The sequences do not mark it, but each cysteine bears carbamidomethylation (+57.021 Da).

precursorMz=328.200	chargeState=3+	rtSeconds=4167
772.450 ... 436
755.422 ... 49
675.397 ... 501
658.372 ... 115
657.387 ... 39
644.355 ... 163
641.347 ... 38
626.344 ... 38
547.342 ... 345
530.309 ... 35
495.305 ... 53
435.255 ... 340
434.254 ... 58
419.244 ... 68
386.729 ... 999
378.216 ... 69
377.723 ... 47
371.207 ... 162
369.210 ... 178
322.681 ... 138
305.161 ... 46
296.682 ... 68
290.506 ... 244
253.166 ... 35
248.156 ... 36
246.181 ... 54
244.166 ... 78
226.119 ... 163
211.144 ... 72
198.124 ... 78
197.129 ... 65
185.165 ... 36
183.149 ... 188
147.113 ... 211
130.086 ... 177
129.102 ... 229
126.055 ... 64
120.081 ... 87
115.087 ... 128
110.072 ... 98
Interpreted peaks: 147.113 y(1) +K | 434.254 y(3) +RM | 547.342 y(4) +L | 675.397 y(5) +Q | 772.450 y(6) +P | 386.729 y(6)²⁺ | 435.255 y(7)²⁺ +P | 290.506 y(7)³⁺ | 211.144 b(2) +LP | 129.102 y(1)-H2O | 130.086 y(1)-NH3 | 530.309 y(4)-NH3 | 658.372 y(5)-NH3 | 755.422 y(6)-NH3 | 378.216 y(6)-NH3²⁺ | 183.149 a(2) | 198.124 int PQ-CO | 226.119 int PQ | 495.305 int PQLR | 626.344 int PQLRM
Interpretation: LPPQLRMK - 0.99
PTMs: none
Molecular formula: C44H79N13O10S
Calculated monoisotopic mass: 981.5794 Da
Bond coverage: 6 of 7
Species: Homo sapiens
Precursor neutral mass: 981.578 Da

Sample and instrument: The specimen is from Homo sapiens. Experimental condition: method: Q Exactive, LC-MS/MS. Cleavage enzyme: trypsin. Method used for fragmentation: HCD.